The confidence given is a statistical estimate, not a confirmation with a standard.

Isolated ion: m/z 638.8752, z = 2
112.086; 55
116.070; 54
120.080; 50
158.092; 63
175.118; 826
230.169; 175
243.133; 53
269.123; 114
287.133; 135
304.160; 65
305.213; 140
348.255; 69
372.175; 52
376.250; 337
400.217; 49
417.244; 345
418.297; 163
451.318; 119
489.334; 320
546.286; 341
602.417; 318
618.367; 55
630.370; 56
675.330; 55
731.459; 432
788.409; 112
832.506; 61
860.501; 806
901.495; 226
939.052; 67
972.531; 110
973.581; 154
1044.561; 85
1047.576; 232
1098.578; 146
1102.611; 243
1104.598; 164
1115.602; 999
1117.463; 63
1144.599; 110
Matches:
#1 [TMTpro]-ALLEEIER (high)
#2 [TMTpro]-ALLEELER (very low)
PTMs: a TMTpro tag on the N-terminus | Chemical formula: C50[13C]7H98N12[15N]2O18 | Intensity explained: 63% | Bonds covered: 7 of 7 | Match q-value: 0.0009 | Observed mass: 1275.736 Da | Order taken from the database: none
Peak assignments (best match): imm R-NH3 at 112.086; y1-NH3 at 158.092; y1 at 175.118; internal-LE at 243.133; y2-NH3 at 287.133; y2 at 304.160; whole tag at 305.213; a1 at 348.255; internal-LEE at 372.175; b1 at 376.250; y3-NH3 at 400.217; y3 at 417.244; b2 at 489.334; y4 at 546.286; b3 at 602.417; y5 at 675.330; b4 at 731.459; y6 at 788.409; a5 at 832.506; b5 at 860.501; y7 at 901.495; b6 at 973.581

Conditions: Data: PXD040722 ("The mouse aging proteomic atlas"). The sample comes from Mus musculus. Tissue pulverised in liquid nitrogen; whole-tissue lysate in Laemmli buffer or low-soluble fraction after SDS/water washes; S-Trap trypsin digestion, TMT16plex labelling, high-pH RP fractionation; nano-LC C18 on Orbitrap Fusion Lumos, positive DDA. Experimental condition: strain: C57BL/6J; genotype: wild type; mixed in run: ages 6, 15, 24 and 30 months. Protease: trypsin. Acquisition instrument: Orbitrap Fusion Lumos.